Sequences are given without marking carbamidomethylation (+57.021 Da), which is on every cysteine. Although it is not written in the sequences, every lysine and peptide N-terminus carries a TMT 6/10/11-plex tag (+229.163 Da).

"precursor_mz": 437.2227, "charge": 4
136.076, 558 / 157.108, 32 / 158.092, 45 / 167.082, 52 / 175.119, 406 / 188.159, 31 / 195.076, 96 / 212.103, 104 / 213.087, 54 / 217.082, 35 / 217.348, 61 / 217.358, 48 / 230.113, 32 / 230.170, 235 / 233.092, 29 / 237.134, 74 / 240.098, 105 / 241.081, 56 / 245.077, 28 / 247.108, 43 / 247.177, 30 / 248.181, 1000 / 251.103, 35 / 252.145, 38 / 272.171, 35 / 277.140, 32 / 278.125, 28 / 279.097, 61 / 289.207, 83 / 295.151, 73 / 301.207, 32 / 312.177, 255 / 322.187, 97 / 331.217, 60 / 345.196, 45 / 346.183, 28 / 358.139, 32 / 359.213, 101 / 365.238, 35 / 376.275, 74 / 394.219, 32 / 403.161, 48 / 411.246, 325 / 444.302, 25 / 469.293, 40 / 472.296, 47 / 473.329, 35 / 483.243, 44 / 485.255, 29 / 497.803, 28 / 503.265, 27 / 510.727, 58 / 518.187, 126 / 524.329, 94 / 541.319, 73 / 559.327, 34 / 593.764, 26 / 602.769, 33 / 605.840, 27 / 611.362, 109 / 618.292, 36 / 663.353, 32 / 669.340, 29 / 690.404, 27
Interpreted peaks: y1 = 175.12, y2 = 312.18, y3 = 411.25, y4 = 524.33, y5 = 611.36, y1-H2O = 157.11, y1-NH3 = 158.09, y2-NH3 = 295.15, y3-NH3 = 394.22, y6-H2O = 690.40, imm Y = 136.08, tag ion = 230.17
Assignment: QEYDESGPSIVHR
Match confidence: very likely, 90%
PTMs: only the fixed ones; Elemental formula: C72[13C]4H117N20[15N]O26; Calculated monoisotopic mass: 1744.8583 Da; Precursor mass error: +1.9 ppm; Intensity explained: 39%; Bonds covered: 5 of 12; Observed mass: 1744.862 Da

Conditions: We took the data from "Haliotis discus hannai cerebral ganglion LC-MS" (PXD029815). Sample: Haliotis discus hannai. Conditions of this sample: run type: fraction series; material: cerebral ganglion; time of day: 00:00 (group D) and 12:00 (group L) mixed in TMT set. enzyme=trypsin. Data were collected with HCD fragmentation on LTQ FT.